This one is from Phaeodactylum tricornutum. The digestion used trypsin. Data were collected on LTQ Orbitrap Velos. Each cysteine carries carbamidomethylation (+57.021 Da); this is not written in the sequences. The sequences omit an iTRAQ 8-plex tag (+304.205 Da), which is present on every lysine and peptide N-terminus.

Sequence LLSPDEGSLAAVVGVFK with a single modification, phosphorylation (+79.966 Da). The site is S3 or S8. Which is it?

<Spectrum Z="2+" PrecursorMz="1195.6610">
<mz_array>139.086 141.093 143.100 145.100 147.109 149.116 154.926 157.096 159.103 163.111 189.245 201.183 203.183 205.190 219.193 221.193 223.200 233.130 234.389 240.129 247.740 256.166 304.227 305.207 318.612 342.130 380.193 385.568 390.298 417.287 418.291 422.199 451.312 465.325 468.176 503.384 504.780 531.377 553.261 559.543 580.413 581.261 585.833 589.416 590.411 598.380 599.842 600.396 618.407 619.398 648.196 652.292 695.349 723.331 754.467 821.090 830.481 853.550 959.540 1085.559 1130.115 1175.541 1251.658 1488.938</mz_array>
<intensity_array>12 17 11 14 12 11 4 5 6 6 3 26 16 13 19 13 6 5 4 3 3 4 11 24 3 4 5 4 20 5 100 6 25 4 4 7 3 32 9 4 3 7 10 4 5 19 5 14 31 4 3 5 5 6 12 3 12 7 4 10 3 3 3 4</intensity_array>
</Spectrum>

Assigned site S8: LLSPDEGS[Phospho]LAAVVGVFK. What is seen for b3 at 618.407, b5 at 830.481 and b6 at 959.540 fits S8 and does not fit S3.

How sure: 99%
Assigned peaks:
- b1, 418.291
- b2, 531.377
- b3, 618.407
- y1, 451.312
- whole tag, 305.207
- a1, 390.298
- y2, 598.380
- b3-H2O, 600.396
- b5, 830.481
- y4, 754.467
- b8-H3PO4, 1085.559
- a2, 503.384
- y5, 853.550
- a3, 590.411
- internal VG, 157.096
- b6, 959.540